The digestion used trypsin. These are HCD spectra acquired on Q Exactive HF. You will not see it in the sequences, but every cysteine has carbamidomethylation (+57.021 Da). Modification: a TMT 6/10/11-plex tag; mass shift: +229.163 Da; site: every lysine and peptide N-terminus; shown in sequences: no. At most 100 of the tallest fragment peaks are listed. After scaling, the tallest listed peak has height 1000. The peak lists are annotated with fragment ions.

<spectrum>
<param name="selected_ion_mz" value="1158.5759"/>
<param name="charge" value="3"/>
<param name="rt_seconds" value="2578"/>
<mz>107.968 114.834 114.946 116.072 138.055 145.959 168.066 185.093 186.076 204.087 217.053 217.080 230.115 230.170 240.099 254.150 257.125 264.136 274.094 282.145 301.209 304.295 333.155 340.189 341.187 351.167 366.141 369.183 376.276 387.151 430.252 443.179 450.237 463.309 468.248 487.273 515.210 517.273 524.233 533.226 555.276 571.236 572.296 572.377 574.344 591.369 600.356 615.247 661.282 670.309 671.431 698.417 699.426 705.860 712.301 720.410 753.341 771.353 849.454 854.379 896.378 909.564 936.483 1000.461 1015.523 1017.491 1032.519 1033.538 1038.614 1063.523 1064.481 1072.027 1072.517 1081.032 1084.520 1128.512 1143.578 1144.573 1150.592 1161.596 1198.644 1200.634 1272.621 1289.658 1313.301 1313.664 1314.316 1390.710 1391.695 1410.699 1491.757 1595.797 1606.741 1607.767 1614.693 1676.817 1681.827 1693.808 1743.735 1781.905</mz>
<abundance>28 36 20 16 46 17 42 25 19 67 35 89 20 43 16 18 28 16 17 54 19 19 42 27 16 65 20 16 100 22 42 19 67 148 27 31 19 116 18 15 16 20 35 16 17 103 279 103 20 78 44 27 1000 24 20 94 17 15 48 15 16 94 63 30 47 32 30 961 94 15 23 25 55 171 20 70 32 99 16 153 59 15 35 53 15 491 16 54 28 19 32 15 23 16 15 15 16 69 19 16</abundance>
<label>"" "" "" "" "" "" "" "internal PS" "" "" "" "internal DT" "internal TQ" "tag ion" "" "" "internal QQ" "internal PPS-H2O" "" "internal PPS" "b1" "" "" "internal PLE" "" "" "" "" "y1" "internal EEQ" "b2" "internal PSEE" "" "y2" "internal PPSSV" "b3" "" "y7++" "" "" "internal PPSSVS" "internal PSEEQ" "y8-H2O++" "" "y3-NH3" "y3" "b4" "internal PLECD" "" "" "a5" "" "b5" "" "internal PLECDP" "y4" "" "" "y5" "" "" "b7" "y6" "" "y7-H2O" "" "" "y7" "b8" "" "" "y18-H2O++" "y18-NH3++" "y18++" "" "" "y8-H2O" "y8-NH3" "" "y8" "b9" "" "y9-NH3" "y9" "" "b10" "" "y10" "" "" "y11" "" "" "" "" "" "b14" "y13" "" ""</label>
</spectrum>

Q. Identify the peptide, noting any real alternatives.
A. AEGLVPLECDPPSSVSDTTQQPSEEQSK (confidence 0.99)

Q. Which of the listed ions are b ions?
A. b1, b2, b3, b4, b5, b7, b8, b9, b10 and b14.